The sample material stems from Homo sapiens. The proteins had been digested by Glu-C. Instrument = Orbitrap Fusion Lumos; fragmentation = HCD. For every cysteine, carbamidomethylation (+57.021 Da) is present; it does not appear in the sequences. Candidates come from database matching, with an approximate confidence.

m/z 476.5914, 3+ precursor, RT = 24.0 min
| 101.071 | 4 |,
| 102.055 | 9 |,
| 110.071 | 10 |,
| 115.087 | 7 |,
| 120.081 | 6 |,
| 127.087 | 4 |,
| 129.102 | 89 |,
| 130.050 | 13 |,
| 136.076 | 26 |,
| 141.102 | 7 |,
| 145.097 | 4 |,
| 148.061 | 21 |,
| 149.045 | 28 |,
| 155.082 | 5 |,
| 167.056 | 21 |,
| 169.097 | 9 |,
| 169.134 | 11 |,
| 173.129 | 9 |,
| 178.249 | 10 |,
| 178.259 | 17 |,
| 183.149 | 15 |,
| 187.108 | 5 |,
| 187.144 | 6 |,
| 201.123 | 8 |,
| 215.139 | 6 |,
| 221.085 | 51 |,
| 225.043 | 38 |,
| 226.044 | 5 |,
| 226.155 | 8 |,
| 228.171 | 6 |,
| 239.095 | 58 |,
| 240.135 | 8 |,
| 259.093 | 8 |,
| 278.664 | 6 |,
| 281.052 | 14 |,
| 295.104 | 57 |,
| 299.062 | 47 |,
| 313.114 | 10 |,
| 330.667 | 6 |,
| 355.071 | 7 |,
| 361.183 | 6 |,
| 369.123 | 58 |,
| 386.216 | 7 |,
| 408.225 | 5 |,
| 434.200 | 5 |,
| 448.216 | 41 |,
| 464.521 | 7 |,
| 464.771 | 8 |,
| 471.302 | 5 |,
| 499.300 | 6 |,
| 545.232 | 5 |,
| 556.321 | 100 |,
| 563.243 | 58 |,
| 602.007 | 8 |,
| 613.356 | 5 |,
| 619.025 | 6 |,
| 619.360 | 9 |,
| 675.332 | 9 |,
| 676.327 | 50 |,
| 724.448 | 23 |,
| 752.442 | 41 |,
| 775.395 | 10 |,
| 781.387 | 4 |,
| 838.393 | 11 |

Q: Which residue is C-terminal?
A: Glutamate, E.

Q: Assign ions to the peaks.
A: 148.061 -> y1, 361.183 -> y3, 448.216 -> y4, 563.243 -> y5, 676.327 -> y6, 775.395 -> y7, 386.216 -> b3, 499.300 -> b4, 556.321 -> b5, 278.664 -> b5^2, 752.442 -> b7, 130.050 -> y1-H2O, 545.232 -> y5-H2O, 471.302 -> a4, 724.448 -> a7, 101.071 -> Q immonium, 102.055 -> E immonium

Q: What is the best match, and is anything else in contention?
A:
- RQTLGPVLDSGRE (firm)

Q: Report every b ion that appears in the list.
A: b3, b4, b5 and b7.

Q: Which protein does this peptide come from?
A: Oxysterol-binding protein-related protein 3 (OSBPL3, Q9H4L5), residues 495 to 507.

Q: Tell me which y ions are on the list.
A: y1, y3, y4, y5, y6 and y7.

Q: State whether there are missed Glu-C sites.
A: None present.